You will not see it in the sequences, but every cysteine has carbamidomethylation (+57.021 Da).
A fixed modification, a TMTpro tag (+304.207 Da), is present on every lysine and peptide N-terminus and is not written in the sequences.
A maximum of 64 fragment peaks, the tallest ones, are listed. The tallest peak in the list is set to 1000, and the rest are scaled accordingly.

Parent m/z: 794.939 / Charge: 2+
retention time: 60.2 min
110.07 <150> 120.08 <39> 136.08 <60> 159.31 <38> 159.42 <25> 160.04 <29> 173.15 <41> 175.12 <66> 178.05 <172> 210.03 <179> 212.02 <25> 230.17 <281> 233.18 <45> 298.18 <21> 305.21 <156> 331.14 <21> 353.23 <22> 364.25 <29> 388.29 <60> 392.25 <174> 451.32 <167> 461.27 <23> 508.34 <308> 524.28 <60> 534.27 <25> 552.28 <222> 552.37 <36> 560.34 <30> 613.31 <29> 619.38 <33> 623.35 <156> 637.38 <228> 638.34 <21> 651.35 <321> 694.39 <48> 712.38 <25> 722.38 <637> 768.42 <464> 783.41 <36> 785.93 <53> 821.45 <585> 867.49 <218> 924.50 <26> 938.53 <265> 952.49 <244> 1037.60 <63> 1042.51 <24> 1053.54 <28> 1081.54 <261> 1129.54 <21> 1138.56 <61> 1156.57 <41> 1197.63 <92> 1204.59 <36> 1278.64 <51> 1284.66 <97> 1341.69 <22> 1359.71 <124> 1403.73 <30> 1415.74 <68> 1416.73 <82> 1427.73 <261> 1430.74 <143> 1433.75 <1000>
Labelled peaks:
m/z 722.38: b4+
m/z 821.45: b5+
m/z 768.42: y4+
m/z 651.35: b3+
m/z 508.34: y2+
m/z 938.53: y6+
m/z 1081.54: b7+
m/z 952.49: b6+
m/z 637.38: y3+
m/z 552.28: b2+
m/z 867.49: y5+
m/z 392.25: b1+
m/z 451.32: y1+
m/z 623.35: a3+
m/z 305.21: cleaved tag
m/z 1197.63: y8+
m/z 1037.60: y7+
m/z 1138.56: b8+
m/z 524.28: a2+
m/z 785.93: precursor-H2O++
m/z 694.39: a4+
m/z 619.38: y3-H2O+
m/z 364.25: a1+
m/z 1053.54: a7+
m/z 924.50: a6+
m/z 534.27: b2-H2O+
m/z 331.14: int CVA
Plausible peptides:
1. SCVAVMEGK [0.99]
Chemical formula: C55[13C]14H119N13[15N]4O20S2 | Observed mass: 1587.863 Da | Peptide ends: one end was not made by the enzyme | Order not fixed by the main ion series: none

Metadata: Species listed for the study: Acyrthosiphon pisum and Mus musculus. Recorded for this sample: material: tissue membrane protein fraction (pooled TMT mix of six tissues); tmt channels: kidney, heart, brain, liver, brown adipose tissue, white adipose tissue (2 replicates each), tissue mixture; extract: SDC-ACE enriched de-palmitoylated peptides; method: TMTpro labelling, high pH RP fractionation, Orbitrap Exploris 480, HCD; fraction: high pH fraction 05. Digest: trypsin. For these spectra the fragmentation method was HCD.